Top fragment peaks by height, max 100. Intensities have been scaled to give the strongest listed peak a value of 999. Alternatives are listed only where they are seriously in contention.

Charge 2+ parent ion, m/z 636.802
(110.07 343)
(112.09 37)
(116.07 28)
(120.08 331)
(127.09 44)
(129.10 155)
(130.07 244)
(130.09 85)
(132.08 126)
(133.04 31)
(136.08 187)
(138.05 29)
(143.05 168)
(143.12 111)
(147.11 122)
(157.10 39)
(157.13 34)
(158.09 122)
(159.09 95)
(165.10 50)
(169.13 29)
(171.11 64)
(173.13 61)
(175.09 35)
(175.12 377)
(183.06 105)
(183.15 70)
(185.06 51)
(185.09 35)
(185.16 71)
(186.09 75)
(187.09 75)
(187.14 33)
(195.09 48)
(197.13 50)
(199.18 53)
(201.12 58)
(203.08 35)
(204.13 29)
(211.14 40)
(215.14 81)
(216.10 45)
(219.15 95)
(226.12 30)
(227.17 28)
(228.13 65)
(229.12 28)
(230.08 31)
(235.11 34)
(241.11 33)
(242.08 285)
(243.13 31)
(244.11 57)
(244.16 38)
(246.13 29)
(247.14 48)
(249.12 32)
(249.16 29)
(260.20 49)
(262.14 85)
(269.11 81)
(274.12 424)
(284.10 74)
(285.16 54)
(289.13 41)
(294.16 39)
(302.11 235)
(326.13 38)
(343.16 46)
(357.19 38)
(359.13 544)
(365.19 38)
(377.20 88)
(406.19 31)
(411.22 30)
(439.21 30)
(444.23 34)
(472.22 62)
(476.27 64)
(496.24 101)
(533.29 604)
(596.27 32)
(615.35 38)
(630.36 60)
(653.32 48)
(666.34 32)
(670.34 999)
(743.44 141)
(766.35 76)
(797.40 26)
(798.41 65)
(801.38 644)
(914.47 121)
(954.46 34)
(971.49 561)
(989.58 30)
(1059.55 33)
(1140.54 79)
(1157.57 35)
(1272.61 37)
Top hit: DWGLMHGVAMR, probability 0.99
PTMs: none
Molecular formula: C55H85N17O14S2
Share of listed intensity explained: 61%
Cleavages seen: 9 of 10
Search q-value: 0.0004
Observed mass: 1271.589 Da
Residues whose order the peaks leave open: A9-M10
Assigned peaks: 110.07 is imm. H, 112.09 is imm. R-NH3, 129.10 is internal-GV-CO, 143.12 is internal-GL-CO, 157.10 is internal-GV, 158.09 is y1-NH3, 159.09 is imm. W, 171.11 is internal-GL, 175.09 is internal-AM-CO, 175.12 is y1, 195.09 is internal-HG, 203.08 is internal-AM, 228.13 is internal-GVA, 241.11 is internal-MH-CO, 244.11 is internal-WG, 269.11 is internal-MH, 274.12 is a2, 284.10 is b2-H2O, 289.13 is y2-NH3, 294.16 is internal-HGV, 302.11 is b2, 326.13 is internal-MHG, 357.19 is internal-WGL, 359.13 is b3, 365.19 is internal-HGVA, 377.20 is y3, 439.21 is internal-GLMH, 444.23 is a4, 472.22 is b4, 476.27 is y4, 533.29 is y5, 653.32 is y6-NH3, 670.34 is y6, 801.38 is y7, 914.47 is y8, 954.46 is y9-NH3, 971.49 is y9, 1140.54 is y10-NH3, 1157.57 is y10

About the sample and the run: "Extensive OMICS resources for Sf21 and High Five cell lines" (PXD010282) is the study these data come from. The study's record names Spodoptera frugiperda and Trichoplusia ni. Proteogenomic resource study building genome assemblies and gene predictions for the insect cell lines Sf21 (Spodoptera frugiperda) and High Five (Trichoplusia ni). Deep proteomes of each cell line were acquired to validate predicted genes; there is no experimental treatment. Recorded for this sample: strain: Sf21; material: cells; extract: tryptic peptides, high pH reversed-phase prefractionated; method: MaxQuant Andromeda peak list, HCD FTMS. The enzyme used for digestion was trypsin. Where isotope peaks gave a fragment's charge, it was converted to its singly charged m/z.